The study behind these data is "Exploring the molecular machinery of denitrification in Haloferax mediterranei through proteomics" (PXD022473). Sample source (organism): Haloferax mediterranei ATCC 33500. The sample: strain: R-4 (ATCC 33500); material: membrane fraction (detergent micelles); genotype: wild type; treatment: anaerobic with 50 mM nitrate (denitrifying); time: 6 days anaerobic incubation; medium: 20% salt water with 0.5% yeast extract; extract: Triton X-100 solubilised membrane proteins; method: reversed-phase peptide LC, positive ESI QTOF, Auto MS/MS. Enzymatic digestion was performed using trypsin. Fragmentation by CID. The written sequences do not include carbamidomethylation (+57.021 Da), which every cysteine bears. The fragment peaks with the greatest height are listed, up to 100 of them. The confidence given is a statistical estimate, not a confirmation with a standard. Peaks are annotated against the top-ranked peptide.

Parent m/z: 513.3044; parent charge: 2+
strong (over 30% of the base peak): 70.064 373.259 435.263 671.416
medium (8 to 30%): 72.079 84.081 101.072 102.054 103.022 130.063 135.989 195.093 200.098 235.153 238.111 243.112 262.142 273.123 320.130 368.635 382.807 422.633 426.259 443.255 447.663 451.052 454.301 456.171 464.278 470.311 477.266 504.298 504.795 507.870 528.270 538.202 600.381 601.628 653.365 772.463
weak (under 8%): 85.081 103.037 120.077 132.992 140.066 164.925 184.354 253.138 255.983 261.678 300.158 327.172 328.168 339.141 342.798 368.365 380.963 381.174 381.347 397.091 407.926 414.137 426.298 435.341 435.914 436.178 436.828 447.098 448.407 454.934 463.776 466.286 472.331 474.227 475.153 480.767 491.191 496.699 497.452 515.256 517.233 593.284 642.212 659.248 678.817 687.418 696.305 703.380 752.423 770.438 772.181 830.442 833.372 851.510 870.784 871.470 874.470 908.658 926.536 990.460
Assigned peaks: y3+ +VVR at 373.259, y4+ +V at 472.331, y5+ +Q at 600.381, y6+ +A at 671.416, y7+ +T at 772.463, y8++ +P at 435.263, y9+ +G at 926.536, y9++ at 463.776, b7+ at 653.365, b8+ +V at 752.423, b9+ +V at 851.510, y8-H2O++ at 426.259, p-H2O++ at 504.298, p-NH3++ at 504.795, P immonium at 70.064, V immonium at 72.079
Call: VGPTAQVVVR, highly likely
Elemental formula: C45H80N14O13 | Precursor mass error: -8.5 ppm | Share of listed intensity explained: 33% | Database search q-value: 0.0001